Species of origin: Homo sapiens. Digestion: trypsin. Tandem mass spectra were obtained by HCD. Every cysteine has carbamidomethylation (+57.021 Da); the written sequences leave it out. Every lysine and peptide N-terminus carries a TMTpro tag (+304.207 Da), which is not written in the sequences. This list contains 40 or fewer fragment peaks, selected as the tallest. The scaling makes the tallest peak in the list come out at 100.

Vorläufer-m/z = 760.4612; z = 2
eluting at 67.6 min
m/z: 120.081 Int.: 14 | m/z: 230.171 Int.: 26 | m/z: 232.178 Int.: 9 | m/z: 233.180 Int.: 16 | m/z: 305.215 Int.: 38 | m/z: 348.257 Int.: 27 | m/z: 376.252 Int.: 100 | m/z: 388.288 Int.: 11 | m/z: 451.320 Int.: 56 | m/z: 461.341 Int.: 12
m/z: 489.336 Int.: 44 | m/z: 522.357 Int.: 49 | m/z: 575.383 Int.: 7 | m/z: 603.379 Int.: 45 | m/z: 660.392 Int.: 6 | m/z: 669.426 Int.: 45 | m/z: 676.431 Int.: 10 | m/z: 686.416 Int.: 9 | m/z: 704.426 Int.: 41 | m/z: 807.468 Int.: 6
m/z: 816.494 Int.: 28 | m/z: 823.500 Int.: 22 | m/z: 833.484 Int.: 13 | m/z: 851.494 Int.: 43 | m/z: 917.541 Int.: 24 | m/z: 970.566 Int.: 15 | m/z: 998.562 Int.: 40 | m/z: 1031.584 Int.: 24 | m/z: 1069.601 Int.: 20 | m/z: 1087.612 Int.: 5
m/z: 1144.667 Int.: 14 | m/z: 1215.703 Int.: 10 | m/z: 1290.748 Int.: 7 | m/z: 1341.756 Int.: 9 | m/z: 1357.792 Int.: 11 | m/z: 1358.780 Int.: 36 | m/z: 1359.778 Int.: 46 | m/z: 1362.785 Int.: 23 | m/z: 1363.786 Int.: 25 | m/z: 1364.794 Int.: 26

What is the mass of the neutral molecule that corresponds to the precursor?
The m/z less the proton mass (1.00728), all multiplied by 2, is 1518.908 Da.

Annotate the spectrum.
  120.081 immonium F
  305.215 whole tag
  348.257 a(1)
  376.252 b(1)
  451.320 y(1)
  461.341 a(2)
  489.336 b(2)
  522.357 y(2)
  575.383 a(3)
  603.379 b(3)
  669.426 y(3)
  676.431 a(4)
  686.416 b(4)-H2O
  704.426 b(4)
  816.494 y(4)
  823.500 a(5)
  833.484 b(5)-H2O
  851.494 b(5)
  917.541 y(5)
  970.566 a(6)
  998.562 b(6)
  1031.584 y(6)
  1069.601 b(7)
  1144.667 y(7)

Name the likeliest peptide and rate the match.
  AINTFFAK: 99%

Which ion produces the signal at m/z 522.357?
m/z 522.357 = y(2); the last 2 residues (AK), charge 1+.

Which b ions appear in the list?
b1, b2, b3, b4, b5, b6 and b7.

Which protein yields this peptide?
La-related protein 4 (LARP4, Q71RC2), residues 273 to 280.

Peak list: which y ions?
y1, y2, y3, y4, y5, y6 and y7.